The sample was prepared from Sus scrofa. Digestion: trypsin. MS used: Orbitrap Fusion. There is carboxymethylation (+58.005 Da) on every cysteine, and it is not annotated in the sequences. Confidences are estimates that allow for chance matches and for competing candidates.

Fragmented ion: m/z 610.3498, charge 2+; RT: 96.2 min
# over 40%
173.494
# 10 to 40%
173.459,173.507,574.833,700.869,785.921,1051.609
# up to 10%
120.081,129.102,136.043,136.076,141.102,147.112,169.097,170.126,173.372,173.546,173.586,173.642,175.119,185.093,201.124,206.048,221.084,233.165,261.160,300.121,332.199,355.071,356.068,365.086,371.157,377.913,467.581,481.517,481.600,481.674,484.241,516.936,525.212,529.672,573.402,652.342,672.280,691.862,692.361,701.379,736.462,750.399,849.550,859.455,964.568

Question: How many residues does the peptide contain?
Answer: Residues: 11.

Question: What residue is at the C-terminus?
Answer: Lysine (K).

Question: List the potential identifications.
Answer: APSDLYSIILK (secure)

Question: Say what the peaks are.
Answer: y1-H2O (129.102), Y immonium (136.076), a2 (141.102), y1 (147.112), b2 (169.097), b4 (371.157), b5 (484.241), y5 (573.402), y10^2 (574.833), y6 (736.462), y7 (849.550), y8 (964.568), y9 (1051.609)

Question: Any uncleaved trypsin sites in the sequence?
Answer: No.

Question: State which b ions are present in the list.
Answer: b2, b4 and b5.

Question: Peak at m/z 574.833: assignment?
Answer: Identity of m/z 574.833: y10^2 - the last 10 residues (PSDLYSIILK), charge 2+.